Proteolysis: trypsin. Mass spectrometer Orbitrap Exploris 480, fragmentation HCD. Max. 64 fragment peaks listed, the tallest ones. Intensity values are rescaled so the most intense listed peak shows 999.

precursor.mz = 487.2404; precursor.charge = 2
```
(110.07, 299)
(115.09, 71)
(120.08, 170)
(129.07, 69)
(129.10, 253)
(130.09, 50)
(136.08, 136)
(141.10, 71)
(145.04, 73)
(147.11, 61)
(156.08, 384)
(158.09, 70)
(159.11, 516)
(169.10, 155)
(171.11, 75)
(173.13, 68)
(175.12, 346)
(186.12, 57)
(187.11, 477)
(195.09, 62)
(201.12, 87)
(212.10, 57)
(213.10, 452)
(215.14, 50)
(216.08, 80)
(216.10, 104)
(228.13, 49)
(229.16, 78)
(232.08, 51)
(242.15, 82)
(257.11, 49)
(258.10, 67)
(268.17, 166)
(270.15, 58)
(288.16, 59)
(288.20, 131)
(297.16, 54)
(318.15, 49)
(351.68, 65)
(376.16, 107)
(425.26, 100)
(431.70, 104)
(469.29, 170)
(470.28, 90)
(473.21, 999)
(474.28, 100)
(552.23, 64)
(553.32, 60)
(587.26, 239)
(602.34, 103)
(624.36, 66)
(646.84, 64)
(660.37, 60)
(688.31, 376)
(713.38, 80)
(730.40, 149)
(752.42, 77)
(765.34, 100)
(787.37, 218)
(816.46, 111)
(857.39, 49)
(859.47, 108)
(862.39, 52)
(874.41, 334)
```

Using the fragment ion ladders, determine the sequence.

Neutral mass 972.466 Da (precursor m/z 487.2404, 2+).

Series: y; read from: C-terminus; start: water plus a proton (19.018):
y1 156.08: +137.06 = H
y2 213.10: +57.02 = G
y3 376.16: +163.06 = Y
y4 473.21: +97.05 = P
y5 587.26: +114.05 = N
y6 688.31: +101.05 = T
y7 787.37: +99.06 = V
y8 874.41: +87.04 = S
End of the y ladder to MH+: 99.06 = V

The matched peptide is VSVTNPYGH, calculated mass 972.466 Da.

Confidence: secure, 99%
Fragment annotation: {"immonium H": 110.07, "immonium Y": 136.08, "y1": 156.08, "a2": 159.11, "b2-H2O": 169.10, "int. VT-CO": 173.13, "b2": 187.11, "y2-H2O": 195.09, "int. VT": 201.12, "int. NP": 212.10, "y2": 213.10, "int. TN": 216.10, "b3-H2O": 268.17, "int. SVT-H2O": 270.15, "int. SVT": 288.16, "int. PYG": 318.15, "y3": 376.16, "y4": 473.21, "y5": 587.26, "y6": 688.31, "y7": 787.37, "y8-NH3": 857.39, "y8": 874.41}